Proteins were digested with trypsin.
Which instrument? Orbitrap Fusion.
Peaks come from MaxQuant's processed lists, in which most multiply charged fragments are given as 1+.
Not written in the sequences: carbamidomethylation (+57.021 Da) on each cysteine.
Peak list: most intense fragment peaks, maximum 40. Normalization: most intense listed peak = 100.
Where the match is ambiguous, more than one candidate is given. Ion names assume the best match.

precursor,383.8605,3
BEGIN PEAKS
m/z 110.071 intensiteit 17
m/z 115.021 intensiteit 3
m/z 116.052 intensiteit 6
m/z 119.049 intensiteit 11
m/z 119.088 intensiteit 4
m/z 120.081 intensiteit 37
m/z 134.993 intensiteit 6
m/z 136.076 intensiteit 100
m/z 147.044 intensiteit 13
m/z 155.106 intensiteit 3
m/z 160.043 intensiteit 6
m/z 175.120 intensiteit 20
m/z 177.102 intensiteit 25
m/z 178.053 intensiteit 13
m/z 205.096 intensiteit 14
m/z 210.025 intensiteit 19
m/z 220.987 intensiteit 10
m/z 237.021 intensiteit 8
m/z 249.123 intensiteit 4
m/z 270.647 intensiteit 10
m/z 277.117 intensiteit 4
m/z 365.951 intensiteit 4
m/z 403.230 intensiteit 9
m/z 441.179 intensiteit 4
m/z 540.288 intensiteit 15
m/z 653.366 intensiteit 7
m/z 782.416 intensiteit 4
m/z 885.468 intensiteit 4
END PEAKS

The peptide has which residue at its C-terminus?
Arginine, R.

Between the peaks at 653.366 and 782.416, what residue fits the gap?
The interval measures 129.050 and matches glutamate (E), residue mass 129.043.

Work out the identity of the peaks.
* 110.07 = Imm-H
* 120.08 = Imm-F
* 136.08 = Imm-Y
* 175.12 = y1
* 177.10 = GF-CO internal
* 205.10 = GF internal
* 249.12 = FE-CO internal
* 270.65 = y4 2+
* 277.12 = FE internal
* 403.23 = y3
* 540.29 = y4
* 653.37 = y5
* 782.42 = y6

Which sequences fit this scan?
* YGFELHLDR (almost certain, 99%)